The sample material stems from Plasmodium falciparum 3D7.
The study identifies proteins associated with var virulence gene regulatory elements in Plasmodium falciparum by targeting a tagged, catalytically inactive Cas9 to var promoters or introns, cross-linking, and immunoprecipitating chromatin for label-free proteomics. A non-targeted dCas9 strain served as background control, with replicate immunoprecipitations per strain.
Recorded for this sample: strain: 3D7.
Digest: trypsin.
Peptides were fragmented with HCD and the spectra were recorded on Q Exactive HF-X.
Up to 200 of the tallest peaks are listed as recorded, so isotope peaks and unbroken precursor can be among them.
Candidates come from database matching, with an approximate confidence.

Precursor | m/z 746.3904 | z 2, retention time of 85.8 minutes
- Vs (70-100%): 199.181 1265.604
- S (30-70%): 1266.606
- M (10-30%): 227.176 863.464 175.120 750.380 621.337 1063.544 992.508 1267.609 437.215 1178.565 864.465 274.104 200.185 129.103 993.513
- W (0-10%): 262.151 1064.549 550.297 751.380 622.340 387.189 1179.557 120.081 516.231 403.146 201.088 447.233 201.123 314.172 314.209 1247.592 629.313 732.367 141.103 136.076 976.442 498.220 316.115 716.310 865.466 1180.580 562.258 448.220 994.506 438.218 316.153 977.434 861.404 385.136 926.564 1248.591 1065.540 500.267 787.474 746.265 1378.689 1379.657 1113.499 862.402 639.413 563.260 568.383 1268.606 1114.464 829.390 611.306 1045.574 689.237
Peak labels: 175.12 (y(1)), 437.22 (y(3)), 550.30 (y(4)), 621.34 (y(5)), 750.38 (y(6)), 863.46 (y(7)), 992.51 (y(8)), 1063.54 (y(9)), 1178.57 (y(10)), 1265.60 (y(11)), 1378.69 (y(12)), 227.18 (b(2)), 314.21 (b(3)), 500.27 (b(5)), 629.31 (b(6)), 732.37 (y(6)-H2O), 1247.59 (y(11)-H2O), 611.31 (b(6)-H2O), 199.18 (a(2)), 201.09 (internal AE), 201.12 (internal IS), 274.10 (internal SDA), 314.17 (internal AEL), 316.12 (internal DAE), 316.15 (internal ISD), 387.19 (internal ISDA), 403.15 (internal SDAE), 120.08 (imm(F)), 200.19 (a(2) iso1), 438.22 (y(3) iso1), 622.34 (y(5) iso1), 751.38 (y(6) iso1), 864.47 (y(7) iso1), 865.47 (y(7) iso2), 993.51 (y(8) iso1), 1064.55 (y(9) iso1), 1248.59 (y(11)-H2O iso1), 1266.61 (y(11) iso1), 1267.61 (y(11) iso2), 1268.61 (y(11) iso3)
Best hit: LISDAELEAIFDR
Confidence: confident, 99%
PTMs: none
Molecular formula: C66H106N16O23
Bond coverage: 11 of 12
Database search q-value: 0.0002
From protein: L-lactate dehydrogenase (PF3D7_1324900, Q76NM3)
Species: Plasmodium falciparum
Order not shown by the fragments: F11-D12